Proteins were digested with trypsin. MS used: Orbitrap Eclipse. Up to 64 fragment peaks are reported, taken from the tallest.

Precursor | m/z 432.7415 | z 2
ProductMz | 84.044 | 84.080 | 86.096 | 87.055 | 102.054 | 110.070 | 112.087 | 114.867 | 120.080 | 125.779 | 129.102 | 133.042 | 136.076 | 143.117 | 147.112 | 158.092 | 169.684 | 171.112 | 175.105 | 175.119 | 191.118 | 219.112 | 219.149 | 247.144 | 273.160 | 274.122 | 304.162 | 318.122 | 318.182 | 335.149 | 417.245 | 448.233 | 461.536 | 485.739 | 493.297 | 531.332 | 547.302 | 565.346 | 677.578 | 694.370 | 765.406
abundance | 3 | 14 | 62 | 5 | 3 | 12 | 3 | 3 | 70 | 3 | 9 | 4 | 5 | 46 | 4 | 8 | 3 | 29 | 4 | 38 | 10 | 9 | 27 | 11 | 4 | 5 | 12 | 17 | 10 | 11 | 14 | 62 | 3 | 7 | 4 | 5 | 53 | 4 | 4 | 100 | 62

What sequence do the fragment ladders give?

Converting the precursor at m/z 432.7415 (2+) to neutral mass gives 863.468 Da.

y series (read from the C-terminus; start 19.018, water plus a proton):
y1 175.119: +156.101 = R
y2 335.149: +160.030 = C(+57.02)
y3 448.233: +113.084 = L/I
y4 547.302: +99.069 = V
y5 694.370: +147.068 = F
y6 765.406: +71.036 = A
How far from the last y ion to MH+? 99.07 = V

b series (read from the N-terminus; start 1.007, a proton):
b2 171.112: +170.105 = possibly A + V, or G + L/I (order not shown)
b3 318.182: +147.070 = F
b4 417.245: +99.063 = V
Gap from the last b ion to MH+ - H2O: 429.22 = an unassigned stretch

The matching sequence is VAFVLC(+57.02)R, which has a calculated mass of 863.469 Da. The steps do not tell L from I, so the letters chosen there are not shown by the ladders.

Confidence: near certain, 99%
Ions assigned: 86.10 -> imm(L/I), 112.09 -> imm(R-NH3), 120.08 -> imm(F), 133.04 -> imm(C(cam)), 143.12 -> a2, 158.09 -> y1-NH3, 171.11 -> b2, 175.12 -> y1, 191.12 -> int(AF-CO), 219.11 -> int(AF), 219.15 -> int(FV-CO), 247.14 -> int(FV), 274.12 -> int(LC(+57.02)), 318.12 -> y2-NH3, 318.18 -> b3, 335.15 -> y2, 417.25 -> b4, 448.23 -> y3, 547.30 -> y4, 694.37 -> y5, 765.41 -> y6